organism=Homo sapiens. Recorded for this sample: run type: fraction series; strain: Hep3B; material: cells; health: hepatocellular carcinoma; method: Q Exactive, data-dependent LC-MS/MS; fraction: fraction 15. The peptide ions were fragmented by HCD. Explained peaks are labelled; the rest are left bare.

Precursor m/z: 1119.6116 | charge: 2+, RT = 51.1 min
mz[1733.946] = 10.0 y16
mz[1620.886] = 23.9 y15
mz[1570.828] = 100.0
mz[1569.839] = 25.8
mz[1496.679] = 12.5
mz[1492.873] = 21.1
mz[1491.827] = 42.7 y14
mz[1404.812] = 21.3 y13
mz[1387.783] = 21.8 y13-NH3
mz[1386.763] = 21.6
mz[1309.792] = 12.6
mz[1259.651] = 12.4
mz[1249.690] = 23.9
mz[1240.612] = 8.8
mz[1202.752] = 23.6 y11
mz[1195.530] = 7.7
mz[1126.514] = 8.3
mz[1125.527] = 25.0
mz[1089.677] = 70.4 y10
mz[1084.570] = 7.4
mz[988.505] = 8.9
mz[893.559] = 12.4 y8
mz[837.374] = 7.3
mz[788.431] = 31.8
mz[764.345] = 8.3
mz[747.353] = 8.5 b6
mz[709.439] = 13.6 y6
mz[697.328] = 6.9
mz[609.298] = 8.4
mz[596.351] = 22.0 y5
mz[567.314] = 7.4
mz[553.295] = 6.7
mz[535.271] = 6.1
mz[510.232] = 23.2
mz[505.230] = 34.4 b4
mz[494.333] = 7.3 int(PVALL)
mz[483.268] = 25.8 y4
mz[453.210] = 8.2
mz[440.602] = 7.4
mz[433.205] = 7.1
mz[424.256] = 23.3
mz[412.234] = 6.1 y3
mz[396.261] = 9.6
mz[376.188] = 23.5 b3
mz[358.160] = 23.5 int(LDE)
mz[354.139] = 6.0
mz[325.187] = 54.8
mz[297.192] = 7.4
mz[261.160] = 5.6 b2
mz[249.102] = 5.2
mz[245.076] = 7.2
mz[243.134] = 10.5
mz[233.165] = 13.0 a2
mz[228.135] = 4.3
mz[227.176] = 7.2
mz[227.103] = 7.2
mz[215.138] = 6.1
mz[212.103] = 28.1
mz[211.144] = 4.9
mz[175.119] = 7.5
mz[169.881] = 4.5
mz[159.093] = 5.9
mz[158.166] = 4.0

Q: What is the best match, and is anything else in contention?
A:
* FLDELESSDLPVALLLAQHK	strong, 90%

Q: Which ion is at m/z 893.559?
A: What appears at m/z 893.559 is y8, namely the last 8 residues (ALLLAQHK), charge 1+.

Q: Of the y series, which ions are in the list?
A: y3, y4, y5, y6, y8, y10, y11, y13, y14, y15 and y16.